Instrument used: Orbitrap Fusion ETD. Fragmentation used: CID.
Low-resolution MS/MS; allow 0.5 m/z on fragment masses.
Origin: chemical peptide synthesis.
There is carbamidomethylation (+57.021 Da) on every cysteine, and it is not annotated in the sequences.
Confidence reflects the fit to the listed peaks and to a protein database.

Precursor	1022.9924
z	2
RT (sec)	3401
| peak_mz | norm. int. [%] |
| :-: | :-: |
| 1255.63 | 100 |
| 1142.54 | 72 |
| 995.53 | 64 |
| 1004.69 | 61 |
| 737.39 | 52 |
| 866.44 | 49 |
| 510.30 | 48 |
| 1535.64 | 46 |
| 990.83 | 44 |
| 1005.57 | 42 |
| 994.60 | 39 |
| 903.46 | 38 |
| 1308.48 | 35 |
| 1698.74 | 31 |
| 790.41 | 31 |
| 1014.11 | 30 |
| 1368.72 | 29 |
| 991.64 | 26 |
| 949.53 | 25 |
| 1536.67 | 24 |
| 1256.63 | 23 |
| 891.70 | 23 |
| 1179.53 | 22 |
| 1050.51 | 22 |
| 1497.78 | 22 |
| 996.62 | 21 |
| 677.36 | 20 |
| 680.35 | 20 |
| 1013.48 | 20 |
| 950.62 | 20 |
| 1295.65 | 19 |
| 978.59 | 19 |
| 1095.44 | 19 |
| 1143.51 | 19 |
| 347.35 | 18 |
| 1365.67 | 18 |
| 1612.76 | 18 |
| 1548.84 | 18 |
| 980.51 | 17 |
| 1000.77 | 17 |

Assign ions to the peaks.
347.35 [y3+], 510.30 [y4+], 677.36 [b6+], 680.35 [y6+], 737.39 [y7+], 790.41 [b7+], 866.44 [y8+], 903.46 [b8+], 978.59 [y9-NH3+], 995.53 [y9+], 996.62 [y9+ iso1], 1014.11 [prec-H2O++], 1050.51 [b9+], 1142.54 [y10+], 1143.51 [y10+ iso1], 1179.53 [b10+], 1255.63 [y11+], 1256.63 [y11+ iso1], 1308.48 [b11+], 1365.67 [b12+], 1368.72 [y12+], 1497.78 [y13+], 1535.64 [b14+], 1536.67 [b14+ iso1], 1612.76 [y14+], 1698.74 [b15+]

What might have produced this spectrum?
DFGLDEILM(ox)EEGGIYSLK
Conf.: almost certain
Next best: none

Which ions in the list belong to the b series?
b6, b7, b8, b9, b10, b11, b12, b14 and b15.

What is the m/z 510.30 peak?
Ion y4+ is the peak at m/z 510.30: the last 4 residues (YSLK), charge 1+.